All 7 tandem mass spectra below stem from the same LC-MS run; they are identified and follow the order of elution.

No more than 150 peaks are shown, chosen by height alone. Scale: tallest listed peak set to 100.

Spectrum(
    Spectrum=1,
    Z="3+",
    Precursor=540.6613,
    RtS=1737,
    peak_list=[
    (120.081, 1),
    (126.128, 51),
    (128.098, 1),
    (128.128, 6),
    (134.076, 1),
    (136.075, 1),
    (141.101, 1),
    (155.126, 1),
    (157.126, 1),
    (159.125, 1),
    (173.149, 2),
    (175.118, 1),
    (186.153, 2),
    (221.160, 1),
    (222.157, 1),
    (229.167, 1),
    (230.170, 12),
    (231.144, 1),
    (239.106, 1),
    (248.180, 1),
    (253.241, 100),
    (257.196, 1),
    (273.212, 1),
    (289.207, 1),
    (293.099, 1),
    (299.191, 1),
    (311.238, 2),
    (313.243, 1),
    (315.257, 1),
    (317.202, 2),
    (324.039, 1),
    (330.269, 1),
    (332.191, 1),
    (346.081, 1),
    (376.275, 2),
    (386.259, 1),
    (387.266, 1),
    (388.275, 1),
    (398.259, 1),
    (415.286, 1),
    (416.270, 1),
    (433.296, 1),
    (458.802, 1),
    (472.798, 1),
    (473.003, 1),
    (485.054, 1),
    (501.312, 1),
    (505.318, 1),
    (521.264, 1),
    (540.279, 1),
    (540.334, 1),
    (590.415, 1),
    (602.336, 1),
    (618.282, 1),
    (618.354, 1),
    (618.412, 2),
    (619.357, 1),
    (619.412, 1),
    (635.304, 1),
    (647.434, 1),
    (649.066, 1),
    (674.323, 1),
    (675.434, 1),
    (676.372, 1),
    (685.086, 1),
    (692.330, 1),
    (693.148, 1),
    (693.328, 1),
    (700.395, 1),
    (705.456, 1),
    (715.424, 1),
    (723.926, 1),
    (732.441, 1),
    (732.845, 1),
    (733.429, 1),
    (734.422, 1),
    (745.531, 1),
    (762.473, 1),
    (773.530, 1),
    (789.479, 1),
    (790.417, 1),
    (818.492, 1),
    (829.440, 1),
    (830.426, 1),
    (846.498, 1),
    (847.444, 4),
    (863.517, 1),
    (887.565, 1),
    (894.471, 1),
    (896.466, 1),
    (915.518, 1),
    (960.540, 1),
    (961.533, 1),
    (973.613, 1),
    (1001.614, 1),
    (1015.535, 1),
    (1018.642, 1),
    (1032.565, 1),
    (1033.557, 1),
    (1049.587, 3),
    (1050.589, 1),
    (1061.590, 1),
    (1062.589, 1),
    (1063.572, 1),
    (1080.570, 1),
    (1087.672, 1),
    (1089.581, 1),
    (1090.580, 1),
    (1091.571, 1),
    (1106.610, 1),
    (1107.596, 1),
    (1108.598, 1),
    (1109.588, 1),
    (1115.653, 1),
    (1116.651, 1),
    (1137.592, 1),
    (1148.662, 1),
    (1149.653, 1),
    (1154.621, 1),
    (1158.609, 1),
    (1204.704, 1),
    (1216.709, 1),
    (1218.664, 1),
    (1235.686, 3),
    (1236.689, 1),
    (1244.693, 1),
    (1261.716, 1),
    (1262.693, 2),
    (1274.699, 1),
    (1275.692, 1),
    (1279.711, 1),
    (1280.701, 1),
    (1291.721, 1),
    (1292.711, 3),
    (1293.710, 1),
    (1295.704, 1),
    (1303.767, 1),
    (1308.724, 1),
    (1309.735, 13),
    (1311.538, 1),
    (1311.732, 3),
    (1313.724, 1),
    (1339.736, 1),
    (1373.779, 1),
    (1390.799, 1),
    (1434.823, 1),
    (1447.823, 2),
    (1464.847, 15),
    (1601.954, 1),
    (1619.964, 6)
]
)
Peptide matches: {"[TMT6plex]-SVK[TMT6plex]GGGGNEK[TMT6plex]": 0.90}
Matched peaks: reporter = 126.128, reporter = 128.128, tag ion = 230.170, a1+ = 289.207, b1+ = 317.202, y1+ = 376.275, a2+ = 388.275, b2-H2O+ = 398.259, b2+ = 416.270, b6++ = 472.798, b7++ = 501.312, y2+ = 505.318, y3-NH3+ = 602.336, y3+ = 619.357, a3+ = 745.531, b3+ = 773.530, y6+ = 790.417, y7-H2O+ = 829.440, y7-NH3+ = 830.426, y7+ = 847.444, b5+ = 887.565, a7+ = 973.613, b7+ = 1001.614, b8+ = 1115.653, b8+ iso1 = 1116.651, y8+ = 1204.704, a9+ = 1216.709, b9+ = 1244.693, y9+ = 1303.767, parent+ = 1619.964

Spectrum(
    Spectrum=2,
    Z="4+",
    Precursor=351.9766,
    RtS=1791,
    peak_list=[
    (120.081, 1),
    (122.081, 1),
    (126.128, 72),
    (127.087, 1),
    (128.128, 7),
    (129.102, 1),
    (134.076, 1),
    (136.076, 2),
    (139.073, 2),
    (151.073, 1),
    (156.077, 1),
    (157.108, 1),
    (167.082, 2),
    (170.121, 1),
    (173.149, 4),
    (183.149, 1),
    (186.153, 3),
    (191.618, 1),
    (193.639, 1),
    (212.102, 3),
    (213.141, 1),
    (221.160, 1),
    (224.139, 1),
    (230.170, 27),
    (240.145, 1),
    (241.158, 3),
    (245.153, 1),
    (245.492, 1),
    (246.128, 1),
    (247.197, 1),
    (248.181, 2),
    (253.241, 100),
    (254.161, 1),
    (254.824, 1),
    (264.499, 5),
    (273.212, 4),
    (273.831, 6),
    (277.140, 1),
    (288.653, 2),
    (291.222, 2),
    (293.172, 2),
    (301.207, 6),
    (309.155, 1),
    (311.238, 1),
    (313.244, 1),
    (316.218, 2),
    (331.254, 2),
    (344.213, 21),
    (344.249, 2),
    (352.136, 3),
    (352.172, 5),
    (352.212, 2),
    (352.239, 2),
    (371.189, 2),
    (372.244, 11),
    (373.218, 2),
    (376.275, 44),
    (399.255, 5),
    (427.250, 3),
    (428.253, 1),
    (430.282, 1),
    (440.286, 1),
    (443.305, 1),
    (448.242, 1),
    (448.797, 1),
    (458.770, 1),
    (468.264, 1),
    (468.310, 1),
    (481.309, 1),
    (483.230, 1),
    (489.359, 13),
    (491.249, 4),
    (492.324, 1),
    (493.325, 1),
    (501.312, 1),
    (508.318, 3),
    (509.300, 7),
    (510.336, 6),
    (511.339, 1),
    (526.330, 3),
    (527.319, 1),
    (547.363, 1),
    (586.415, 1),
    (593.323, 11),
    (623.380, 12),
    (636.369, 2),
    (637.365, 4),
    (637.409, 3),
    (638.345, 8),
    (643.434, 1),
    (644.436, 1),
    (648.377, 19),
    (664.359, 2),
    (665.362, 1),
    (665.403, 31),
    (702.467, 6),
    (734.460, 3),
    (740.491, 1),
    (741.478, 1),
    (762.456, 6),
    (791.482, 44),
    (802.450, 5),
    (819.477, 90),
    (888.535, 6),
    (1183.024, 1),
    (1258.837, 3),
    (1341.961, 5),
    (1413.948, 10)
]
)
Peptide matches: {"[TMT6plex]-AAHRPGPLK[TMT6plex]": 0.99}
Matched peaks: reporter = 126.128, reporter = 128.128, tag ion = 230.170, internal RP = 254.161, b5+++ = 254.824, a1+ = 273.212, b6+++ = 273.831, b1+ = 301.207, a2+ = 344.249, b2+ = 372.244, b5-NH3++ = 373.218, y1+ = 376.275, y6-NH3++ = 440.286, internal HRPG = 448.242, y6++ = 448.797, b7++ = 458.770, a3+ = 481.309, y2+ = 489.359, b3+ = 509.300, y3+ = 586.415, a4+ = 637.409, y4+ = 643.434, y4+ iso1 = 644.436, b4-NH3+ = 648.377, b4+ = 665.403, a5+ = 734.460, y5+ = 740.491, b5+ = 762.456, a6+ = 791.482, b6-NH3+ = 802.450, b6+ = 819.477

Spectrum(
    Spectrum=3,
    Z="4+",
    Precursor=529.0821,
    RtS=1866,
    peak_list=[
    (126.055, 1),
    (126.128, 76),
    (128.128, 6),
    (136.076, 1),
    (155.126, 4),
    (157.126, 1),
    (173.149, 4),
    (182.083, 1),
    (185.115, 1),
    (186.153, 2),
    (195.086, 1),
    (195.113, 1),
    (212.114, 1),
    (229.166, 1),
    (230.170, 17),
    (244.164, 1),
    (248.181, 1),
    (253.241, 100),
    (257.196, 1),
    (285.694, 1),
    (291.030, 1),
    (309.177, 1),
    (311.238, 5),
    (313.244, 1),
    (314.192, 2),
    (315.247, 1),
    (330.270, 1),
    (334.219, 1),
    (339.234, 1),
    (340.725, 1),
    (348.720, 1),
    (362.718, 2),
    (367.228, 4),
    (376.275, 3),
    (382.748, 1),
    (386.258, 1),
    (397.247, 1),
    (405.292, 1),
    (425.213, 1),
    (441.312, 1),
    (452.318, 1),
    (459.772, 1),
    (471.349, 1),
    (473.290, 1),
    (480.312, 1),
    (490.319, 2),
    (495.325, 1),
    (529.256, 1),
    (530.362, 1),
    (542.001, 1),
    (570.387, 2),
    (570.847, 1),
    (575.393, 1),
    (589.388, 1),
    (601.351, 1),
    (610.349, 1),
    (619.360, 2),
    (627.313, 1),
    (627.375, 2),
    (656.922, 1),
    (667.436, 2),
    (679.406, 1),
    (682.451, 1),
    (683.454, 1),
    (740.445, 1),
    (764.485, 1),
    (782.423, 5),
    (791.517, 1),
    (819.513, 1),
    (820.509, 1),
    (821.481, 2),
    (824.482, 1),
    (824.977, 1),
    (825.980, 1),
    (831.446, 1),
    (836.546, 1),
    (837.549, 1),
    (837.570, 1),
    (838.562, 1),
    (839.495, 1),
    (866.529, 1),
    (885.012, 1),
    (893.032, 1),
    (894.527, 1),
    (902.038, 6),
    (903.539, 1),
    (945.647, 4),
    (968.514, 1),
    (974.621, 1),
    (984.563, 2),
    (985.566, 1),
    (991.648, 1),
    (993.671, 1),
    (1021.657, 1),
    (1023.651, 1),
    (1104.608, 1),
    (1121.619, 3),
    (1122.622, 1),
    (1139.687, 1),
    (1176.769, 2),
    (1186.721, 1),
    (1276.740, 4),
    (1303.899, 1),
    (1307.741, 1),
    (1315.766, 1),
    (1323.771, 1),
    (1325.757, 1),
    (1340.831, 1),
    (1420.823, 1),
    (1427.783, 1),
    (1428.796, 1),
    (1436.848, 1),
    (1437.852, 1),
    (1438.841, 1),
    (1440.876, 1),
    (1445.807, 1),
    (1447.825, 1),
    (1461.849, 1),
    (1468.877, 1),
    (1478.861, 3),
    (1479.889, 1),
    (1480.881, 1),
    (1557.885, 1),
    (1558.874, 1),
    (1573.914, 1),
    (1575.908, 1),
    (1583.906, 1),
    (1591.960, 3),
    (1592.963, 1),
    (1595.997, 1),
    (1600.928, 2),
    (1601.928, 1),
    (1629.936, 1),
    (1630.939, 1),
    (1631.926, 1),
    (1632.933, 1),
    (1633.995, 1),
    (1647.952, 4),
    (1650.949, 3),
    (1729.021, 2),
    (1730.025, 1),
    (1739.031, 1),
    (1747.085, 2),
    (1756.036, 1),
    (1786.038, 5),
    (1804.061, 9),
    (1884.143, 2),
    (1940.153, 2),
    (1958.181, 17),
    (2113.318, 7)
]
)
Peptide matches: {"[TMT6plex]-HIK[TMT6plex]HK[TMT6plex]YENK[TMT6plex]": 0.90}
Matched peaks: reporter = 126.128, reporter = 128.128, immonium Y = 136.076, tag ion = 230.170, a1+ = 339.234, b1+ = 367.228, y1+ = 376.275, a2+ = 452.318, y2-NH3+ = 473.290, b2+ = 480.312, y2+ = 490.319, b7+++ = 542.001, y3-H2O+ = 601.351, y3+ = 619.360, y4+ = 782.423, b3+ = 837.570, b4+ = 974.621, y5+ = 1139.687, y6+ = 1276.740, y7+ = 1633.995, y8+ = 1747.085

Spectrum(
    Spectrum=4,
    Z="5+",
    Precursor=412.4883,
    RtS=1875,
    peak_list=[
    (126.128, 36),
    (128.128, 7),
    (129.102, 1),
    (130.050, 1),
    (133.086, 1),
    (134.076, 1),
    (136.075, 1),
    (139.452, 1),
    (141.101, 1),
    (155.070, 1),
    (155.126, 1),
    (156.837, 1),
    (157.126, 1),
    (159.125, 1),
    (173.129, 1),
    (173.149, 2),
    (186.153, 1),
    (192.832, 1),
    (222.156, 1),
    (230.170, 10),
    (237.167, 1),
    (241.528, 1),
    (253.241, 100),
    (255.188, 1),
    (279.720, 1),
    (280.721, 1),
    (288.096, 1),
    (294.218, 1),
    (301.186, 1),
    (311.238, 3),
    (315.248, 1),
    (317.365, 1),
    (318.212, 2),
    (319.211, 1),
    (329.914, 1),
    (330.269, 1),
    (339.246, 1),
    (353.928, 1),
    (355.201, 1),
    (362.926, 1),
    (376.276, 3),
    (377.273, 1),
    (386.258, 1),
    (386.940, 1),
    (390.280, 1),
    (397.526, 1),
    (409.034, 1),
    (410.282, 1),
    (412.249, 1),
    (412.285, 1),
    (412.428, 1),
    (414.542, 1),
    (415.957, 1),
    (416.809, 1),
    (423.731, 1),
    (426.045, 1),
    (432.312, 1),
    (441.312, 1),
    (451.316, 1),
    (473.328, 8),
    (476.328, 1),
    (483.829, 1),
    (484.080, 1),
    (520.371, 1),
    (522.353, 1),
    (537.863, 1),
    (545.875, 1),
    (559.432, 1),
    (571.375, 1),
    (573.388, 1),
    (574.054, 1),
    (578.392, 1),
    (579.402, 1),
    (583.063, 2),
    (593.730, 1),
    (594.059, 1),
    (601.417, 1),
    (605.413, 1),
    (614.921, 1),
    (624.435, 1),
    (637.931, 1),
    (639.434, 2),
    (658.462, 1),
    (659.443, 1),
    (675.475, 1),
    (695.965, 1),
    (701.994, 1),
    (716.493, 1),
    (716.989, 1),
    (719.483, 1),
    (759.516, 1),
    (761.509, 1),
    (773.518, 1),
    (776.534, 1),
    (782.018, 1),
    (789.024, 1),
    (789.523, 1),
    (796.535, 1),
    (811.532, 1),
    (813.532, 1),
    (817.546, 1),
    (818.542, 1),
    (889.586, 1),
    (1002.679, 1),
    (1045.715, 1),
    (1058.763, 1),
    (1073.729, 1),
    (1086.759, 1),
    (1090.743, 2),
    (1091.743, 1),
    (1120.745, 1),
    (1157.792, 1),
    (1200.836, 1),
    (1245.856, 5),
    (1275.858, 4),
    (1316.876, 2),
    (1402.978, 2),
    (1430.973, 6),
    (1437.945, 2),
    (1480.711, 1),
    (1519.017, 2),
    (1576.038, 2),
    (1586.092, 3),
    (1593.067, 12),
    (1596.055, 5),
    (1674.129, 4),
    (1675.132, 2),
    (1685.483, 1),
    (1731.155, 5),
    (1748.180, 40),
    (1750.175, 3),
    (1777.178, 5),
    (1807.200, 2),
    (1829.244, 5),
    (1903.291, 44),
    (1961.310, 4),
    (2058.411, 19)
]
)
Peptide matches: {"[TMT6plex]-K[TMT6plex]AK[TMT6plex]AAAK[TMT6plex]PK[TMT6plex]": 0.90}
Matched peaks: reporter = 126.128, reporter = 128.128, tag ion = 230.170, y2++ = 237.167, b1++ = 294.218, b3+++ = 339.246, b4+++ = 362.926, y1+ = 376.276, b6+++ = 410.282, y4++ = 451.316, y2+ = 473.328, y6++ = 522.353, a1+ = 559.432, b5++ = 579.402, b6++ = 614.921, b2+ = 658.462, a4+ = 1058.763, b4+ = 1086.759, b5+ = 1157.792, b7+ = 1586.092, parent+ = 2058.411

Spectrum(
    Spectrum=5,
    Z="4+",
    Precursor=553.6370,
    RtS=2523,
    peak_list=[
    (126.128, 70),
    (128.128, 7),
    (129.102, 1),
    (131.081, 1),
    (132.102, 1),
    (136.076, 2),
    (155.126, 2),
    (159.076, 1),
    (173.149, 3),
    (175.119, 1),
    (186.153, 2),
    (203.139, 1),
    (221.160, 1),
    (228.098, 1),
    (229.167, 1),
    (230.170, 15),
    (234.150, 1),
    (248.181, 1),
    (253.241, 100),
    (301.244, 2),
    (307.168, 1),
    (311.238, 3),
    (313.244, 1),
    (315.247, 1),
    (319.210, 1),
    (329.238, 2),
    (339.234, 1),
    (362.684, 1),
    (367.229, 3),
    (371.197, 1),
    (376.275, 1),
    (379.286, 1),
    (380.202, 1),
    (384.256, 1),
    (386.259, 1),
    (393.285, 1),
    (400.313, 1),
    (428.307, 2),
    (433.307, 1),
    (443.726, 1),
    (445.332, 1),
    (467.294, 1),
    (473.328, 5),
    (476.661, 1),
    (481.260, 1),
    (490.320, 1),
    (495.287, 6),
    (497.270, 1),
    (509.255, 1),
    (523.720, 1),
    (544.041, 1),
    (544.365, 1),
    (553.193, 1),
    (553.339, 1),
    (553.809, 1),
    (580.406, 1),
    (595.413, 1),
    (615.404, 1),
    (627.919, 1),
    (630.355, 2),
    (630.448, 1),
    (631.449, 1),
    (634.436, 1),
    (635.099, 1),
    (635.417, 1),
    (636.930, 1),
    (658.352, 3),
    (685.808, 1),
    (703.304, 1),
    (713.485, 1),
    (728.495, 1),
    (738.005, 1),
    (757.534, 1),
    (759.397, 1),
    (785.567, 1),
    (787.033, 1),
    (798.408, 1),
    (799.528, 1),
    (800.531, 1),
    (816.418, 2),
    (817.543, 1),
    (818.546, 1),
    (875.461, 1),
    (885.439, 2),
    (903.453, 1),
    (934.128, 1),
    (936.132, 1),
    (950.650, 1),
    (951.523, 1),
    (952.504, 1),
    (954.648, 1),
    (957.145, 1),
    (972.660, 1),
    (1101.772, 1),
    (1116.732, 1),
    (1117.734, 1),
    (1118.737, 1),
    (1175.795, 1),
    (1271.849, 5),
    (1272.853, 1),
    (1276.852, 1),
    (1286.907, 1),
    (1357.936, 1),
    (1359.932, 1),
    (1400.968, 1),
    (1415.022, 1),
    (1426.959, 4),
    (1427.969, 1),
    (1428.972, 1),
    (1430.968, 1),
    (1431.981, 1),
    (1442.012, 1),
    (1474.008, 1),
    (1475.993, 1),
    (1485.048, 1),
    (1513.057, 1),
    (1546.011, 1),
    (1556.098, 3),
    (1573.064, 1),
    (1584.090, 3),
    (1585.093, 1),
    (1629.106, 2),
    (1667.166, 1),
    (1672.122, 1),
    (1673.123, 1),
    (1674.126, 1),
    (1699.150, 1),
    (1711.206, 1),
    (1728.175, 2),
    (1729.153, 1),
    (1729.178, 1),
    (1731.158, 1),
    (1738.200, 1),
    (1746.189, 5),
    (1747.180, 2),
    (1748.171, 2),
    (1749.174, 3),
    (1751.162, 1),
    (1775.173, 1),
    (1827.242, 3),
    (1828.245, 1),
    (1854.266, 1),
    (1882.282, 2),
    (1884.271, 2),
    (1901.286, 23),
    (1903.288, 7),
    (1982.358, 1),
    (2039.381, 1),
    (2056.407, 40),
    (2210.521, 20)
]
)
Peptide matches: {"[TMT6plex]-VVK[TMT6plex]PK[TMT6plex]K[TMT6plex]AAPK[TMT6plex]": 0.90}
Matched peaks: reporter = 126.128, reporter = 128.128, tag ion = 230.170, a1+ = 301.244, b1+ = 329.238, y1+ = 376.275, b3++ = 393.285, a2+ = 400.313, b2+ = 428.307, y2+ = 473.328, y3+ = 544.365, b8+++ = 580.406, y8+++ = 595.413, y4+ = 615.404, b3+ = 785.567, y5+ = 972.660, y7+ = 1426.959, y7+ iso1 = 1427.969, y7+ iso2 = 1428.972

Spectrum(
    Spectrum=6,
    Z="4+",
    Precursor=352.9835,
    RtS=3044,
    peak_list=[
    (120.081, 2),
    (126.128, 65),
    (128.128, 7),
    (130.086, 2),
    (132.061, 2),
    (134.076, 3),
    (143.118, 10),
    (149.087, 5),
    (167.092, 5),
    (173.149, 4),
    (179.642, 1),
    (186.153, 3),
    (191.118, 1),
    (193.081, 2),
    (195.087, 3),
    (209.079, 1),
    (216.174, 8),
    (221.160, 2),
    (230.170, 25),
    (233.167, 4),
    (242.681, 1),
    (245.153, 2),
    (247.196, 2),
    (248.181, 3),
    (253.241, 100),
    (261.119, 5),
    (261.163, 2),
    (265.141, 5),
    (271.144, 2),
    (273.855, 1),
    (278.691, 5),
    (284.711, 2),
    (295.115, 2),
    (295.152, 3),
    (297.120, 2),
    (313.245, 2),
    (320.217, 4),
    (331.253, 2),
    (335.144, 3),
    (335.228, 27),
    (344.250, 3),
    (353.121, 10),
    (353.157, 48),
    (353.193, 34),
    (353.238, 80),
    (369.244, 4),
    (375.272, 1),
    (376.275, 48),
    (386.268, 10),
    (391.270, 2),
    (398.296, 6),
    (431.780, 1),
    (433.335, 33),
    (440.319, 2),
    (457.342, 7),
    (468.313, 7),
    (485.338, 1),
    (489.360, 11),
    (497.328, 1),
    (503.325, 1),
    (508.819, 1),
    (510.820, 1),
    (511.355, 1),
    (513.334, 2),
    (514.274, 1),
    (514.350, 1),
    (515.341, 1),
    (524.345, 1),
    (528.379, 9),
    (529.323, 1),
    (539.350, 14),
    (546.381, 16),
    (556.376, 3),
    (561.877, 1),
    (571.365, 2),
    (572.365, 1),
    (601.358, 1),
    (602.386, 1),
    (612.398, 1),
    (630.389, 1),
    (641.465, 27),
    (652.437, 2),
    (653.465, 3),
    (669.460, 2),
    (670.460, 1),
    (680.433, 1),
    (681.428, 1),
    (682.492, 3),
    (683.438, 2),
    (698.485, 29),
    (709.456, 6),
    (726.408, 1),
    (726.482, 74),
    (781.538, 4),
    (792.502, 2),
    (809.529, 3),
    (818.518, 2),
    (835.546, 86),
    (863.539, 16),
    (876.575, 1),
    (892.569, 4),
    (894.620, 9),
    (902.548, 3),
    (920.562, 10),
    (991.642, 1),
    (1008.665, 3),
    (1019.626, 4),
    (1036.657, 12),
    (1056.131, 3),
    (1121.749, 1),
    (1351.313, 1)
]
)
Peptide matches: {"[TMT6plex]-RVALGHGLK[TMT6plex]": 0.99}
Matched peaks: reporter = 126.128, reporter = 128.128, tag ion = 230.170, b3++ = 278.691, y1+ = 376.275, b1+ = 386.268, a2+ = 457.342, b2-NH3+ = 468.313, b2+ = 485.338, y2+ = 489.360, b8-NH3++ = 508.819, a3+ = 528.379, b3-NH3+ = 539.350, y3+ = 546.381, b3+ = 556.376, a4+ = 641.465, b4-NH3+ = 652.437, b4+ = 669.460, b4+ iso1 = 670.460, y4+ = 683.438, a5+ = 698.485, b5-NH3+ = 709.456, b5+ = 726.482, a6+ = 835.546, b6+ = 863.539, a7+ = 892.569, b7-H2O+ = 902.548, b7+ = 920.562

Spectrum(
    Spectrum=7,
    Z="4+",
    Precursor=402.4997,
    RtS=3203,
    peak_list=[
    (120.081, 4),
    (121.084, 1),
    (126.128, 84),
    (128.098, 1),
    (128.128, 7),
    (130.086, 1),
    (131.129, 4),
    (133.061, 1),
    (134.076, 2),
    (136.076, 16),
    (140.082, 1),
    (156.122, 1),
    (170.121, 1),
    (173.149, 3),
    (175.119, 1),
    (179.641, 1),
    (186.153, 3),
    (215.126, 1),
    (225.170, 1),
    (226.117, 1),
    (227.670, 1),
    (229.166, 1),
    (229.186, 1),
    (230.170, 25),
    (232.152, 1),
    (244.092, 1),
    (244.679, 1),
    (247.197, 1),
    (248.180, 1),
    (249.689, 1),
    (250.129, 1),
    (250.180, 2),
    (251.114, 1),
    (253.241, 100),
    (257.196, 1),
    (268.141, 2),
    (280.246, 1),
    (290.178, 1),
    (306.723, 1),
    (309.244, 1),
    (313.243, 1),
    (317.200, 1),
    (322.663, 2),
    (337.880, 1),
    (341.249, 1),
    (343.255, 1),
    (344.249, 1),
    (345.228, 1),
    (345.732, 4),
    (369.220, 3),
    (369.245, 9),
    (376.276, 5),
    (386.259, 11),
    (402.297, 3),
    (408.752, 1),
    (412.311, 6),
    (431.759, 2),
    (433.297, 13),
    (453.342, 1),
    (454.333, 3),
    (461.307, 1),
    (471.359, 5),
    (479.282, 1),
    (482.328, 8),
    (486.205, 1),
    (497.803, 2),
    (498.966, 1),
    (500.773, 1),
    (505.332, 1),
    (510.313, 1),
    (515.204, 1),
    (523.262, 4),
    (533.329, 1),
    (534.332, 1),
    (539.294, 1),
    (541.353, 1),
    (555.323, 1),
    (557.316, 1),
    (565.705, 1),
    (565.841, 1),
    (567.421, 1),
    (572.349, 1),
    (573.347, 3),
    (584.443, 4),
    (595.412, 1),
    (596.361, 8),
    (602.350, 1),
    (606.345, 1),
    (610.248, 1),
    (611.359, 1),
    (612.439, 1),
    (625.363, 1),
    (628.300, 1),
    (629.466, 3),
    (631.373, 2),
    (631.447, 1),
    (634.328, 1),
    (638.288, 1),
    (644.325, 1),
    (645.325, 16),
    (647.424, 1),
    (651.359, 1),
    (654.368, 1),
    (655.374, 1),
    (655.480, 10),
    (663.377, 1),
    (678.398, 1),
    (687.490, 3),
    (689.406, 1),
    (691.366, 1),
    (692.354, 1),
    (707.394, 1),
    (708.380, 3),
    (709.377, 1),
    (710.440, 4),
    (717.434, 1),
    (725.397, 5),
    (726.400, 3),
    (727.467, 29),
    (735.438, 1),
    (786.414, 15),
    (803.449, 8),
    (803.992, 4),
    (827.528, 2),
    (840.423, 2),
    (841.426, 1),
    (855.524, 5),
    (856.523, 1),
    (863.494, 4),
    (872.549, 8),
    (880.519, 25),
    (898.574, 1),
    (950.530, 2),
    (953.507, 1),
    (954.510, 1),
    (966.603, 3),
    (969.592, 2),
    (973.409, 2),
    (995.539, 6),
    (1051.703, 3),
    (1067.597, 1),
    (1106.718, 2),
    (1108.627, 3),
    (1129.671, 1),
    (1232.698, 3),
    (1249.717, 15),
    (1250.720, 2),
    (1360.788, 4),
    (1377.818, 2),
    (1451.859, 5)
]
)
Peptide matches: {"[TMT6plex]-RLLDQRYGK[TMT6plex]": 0.99}
Matched peaks: reporter = 126.128, reporter = 128.128, immonium Y = 136.076, tag ion = 230.170, b2++ = 250.180, b3++ = 306.723, b6+++ = 337.880, y1+ = 376.276, y2+ = 433.297, a2+ = 471.359, b2-NH3+ = 482.328, b6-NH3++ = 497.803, a3+ = 584.443, b3-NH3+ = 595.412, y3+ = 596.361, y8-H2O++ = 602.350, y8++ = 611.359, b3+ = 612.439, b4-NH3+ = 710.440, b4+ = 727.467, y4-NH3+ = 735.438, parent++ = 803.992, a5+ = 827.528, b5+ = 855.524, b5+ iso1 = 856.523, y5-NH3+ = 863.494, y5+ = 880.519, y6+ = 995.539, y7+ = 1108.627

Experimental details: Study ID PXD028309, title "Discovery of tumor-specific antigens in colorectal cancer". Sample organism: Homo sapiens. The study searches for MHC class I-presented tumor-specific antigens in colorectal cancer using a proteogenomic approach with personalized RNA-seq databases. Immunopeptidomes were profiled from colorectal cancer cell lines (four TMT-multiplexed technical replicates per line) and from patient tumors with matched normal adjacent tissue multiplexed in one run per patient. Conditions of this sample: material: colon tissue (tumor and matched normal adjacent tissue); clinical group: colorectal cancer patient; extract: MHC class I immunoprecipitation (W6/32); tmt channels: normal adjacent tissue (126) and tumor (127N). The protease used was trypsin. Spectra were acquired on Orbitrap Exploris 480.